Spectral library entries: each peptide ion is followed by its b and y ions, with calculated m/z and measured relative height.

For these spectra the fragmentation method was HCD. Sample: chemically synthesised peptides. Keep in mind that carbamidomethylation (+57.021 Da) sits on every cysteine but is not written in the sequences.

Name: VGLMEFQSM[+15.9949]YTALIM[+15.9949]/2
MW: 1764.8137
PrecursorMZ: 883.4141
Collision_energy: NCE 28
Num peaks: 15
166.053 999 y1
270.181 68 b3
279.137 991 y2
392.221 148 y3
401.222 29 b4
463.258 60 y4
530.264 88 b5
677.333 46 b6
805.391 110 b7
874.405 54 y7
1039.459 76 b9
1202.522 69 b10
1303.570 35 b11
1374.607 211 b12
1487.691 97 b13

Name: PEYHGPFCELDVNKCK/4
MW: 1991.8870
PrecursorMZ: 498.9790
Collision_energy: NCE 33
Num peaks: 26
147.113 999 y1
227.103 379 b2
264.116 552 b4++
292.627 215 b5++
307.143 567 y2
324.679 399 y5++
382.192 116 y6++
390.166 132 b3
414.687 228 b7++
435.238 384 y3
438.734 187 y7++
470.557 209 y11+++
494.703 689 b8++
527.225 142 b4
549.281 900 y4
559.224 859 b9++
583.271 446 y9++
584.246 357 b5
648.350 498 y5
656.805 246 y10++
673.280 332 b11++
705.331 264 y11++
733.842 287 y12++
763.377 600 y6
828.367 182 b7
876.461 152 y7

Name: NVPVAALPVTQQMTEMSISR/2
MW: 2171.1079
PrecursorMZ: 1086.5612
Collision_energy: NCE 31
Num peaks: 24
175.119 41 y1
214.119 67 b2
262.151 31 y2
311.171 53 b3
375.235 24 y3
410.240 26 b4
462.267 32 y4
481.277 40 b5
552.314 160 b6
593.308 64 y5
665.398 99 b7
722.350 39 y6
754.366 82 y13++
810.908 26 y14++
823.398 36 y7
954.438 26 y8
1082.497 50 y9
1210.555 51 y10
1311.603 88 y11
1507.724 999 y13
1620.808 105 y14
1691.845 87 y15
1762.883 62 y16
1959.004 26 y18

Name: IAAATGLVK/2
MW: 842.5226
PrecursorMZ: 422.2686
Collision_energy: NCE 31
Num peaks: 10
147.113 258 y1
185.128 504 b2
246.181 150 y2
256.166 50 b3
416.287 63 y4
485.272 72 b6
517.334 139 y5
588.372 216 y6
659.409 999 y7
730.446 788 y8

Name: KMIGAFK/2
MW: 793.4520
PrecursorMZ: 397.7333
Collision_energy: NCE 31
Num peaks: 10
147.113 728 y1
260.143 71 b2
294.181 773 y2
365.218 201 y3
422.240 807 y4
430.248 14 b4
501.285 136 b5
535.324 862 y5
648.354 74 b6
666.364 999 y6

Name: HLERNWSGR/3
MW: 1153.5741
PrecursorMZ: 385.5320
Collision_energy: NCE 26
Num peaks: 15
175.119 92 y1
232.140 43 y2
251.150 99 b2
268.651 38 b4++
319.172 87 y3
325.672 21 b5++
380.193 80 b3
388.202 62 y6++
418.712 16 b6++
452.723 420 y7++
490.738 14 b8++
505.252 53 y4
509.265 999 y8++
619.295 43 y5
650.337 73 b5

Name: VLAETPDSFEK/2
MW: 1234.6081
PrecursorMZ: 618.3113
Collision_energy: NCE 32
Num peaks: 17
147.113 25 y1
213.160 648 b2
276.155 34 y2
284.197 135 b3
361.671 47 y6++
412.195 30 y7++
413.239 29 b4
423.224 55 y3
510.256 172 y4
514.287 11 b5
568.777 6 y10++
625.283 37 y5
722.336 603 y6
823.383 350 y7
952.426 267 y8
1023.463 999 y9
1136.547 84 y10

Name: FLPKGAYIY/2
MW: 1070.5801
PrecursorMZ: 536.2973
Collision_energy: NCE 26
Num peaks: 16
182.081 551 y1
261.160 289 b2
295.165 113 y2
358.213 6 b3
389.218 23 b7++
406.221 248 y7++
445.760 10 b8++
462.763 11 y8++
543.329 3 b5
586.287 5 y5
614.366 26 b6
714.382 11 y6
777.429 438 b7
811.435 999 y7
890.513 309 b8
924.519 10 y8

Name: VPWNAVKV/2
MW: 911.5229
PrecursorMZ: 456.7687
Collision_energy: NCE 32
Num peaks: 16
118.086 742 y1
197.128 120 b2
246.181 458 y2
345.250 94 y3
358.708 20 y6++
383.208 27 b3
398.229 36 b7++
407.235 999 y7++
416.287 89 y4
497.251 34 b4
530.330 351 y5
568.288 476 b5
667.356 48 b6
716.409 483 y6
795.451 24 b7
813.462 331 y7

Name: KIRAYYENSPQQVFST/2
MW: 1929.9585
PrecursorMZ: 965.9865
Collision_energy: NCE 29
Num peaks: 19
120.066 28 y1
207.098 73 y2
398.287 52 b3
563.288 135 b9++
611.814 57 b10++
632.388 88 b5
675.844 275 b11++
739.873 999 b12++
789.407 708 b13++
795.451 139 b6
806.404 120 y7
862.941 469 b14++
906.457 141 b15++
924.494 152 b7
1038.537 206 b8
1125.569 396 b9
1350.680 288 b11
1478.739 175 b12
1577.807 103 b13

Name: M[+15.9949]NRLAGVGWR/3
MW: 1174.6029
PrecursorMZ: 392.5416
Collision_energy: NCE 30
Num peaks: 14
175.119 565 y1
209.597 101 b3++
287.658 21 y5++
361.198 106 y2
418.220 999 y3
457.770 71 y8++
514.791 159 y9++
517.288 153 y4
531.271 185 b4
574.310 588 y5
602.308 37 b5
645.347 247 y6
659.329 397 b6
758.431 43 y7

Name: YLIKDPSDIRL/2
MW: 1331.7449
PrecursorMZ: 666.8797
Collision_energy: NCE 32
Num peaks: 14
132.102 38 y1
277.155 449 b2
288.203 426 y2
390.239 46 b3
401.287 565 y3
472.264 134 y8++
528.806 113 y9++
585.348 39 y10++
633.361 198 b5
700.399 999 y6
815.426 373 y7
932.472 116 b8
943.521 357 y8
1056.605 212 y9

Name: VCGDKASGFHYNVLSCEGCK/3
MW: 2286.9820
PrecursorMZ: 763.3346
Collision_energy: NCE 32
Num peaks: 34
147.113 232 y1
260.106 460 b2
307.143 259 y2
317.128 97 b3
364.165 555 y3
432.155 147 b4
493.208 202 y4
530.237 722 b10++
560.250 53 b5
611.769 253 b11++
631.287 108 b6
653.238 257 y5
668.791 999 b12++
683.798 273 y11++
718.319 435 b7
718.325 435 b13++
740.270 923 y6
757.332 135 y12++
774.867 112 b14++
775.340 116 b8
818.383 49 b15++
829.359 202 y14++
853.354 903 y7
864.877 243 y15++
922.409 433 b9
928.925 220 y16++
952.423 405 y8
986.438 113 y17++
991.430 47 b18++
1014.949 775 y18++
1066.466 784 y9
1094.964 149 y19++
1229.529 618 y10
1366.588 52 y11

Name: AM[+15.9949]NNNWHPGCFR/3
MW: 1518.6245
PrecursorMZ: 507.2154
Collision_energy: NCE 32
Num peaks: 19
175.119 93 y1
219.080 79 b2
318.650 225 y5++
322.187 15 y2
333.123 6 b3
387.179 91 y6++
447.166 5 b4
480.219 69 y7++
482.218 21 y3
539.240 106 y4
561.209 8 b5
594.262 90 y9++
636.292 999 y5
651.283 210 y10++
724.801 17 y11++
747.288 6 b6
773.351 157 y6
959.430 40 y7
1073.473 15 y8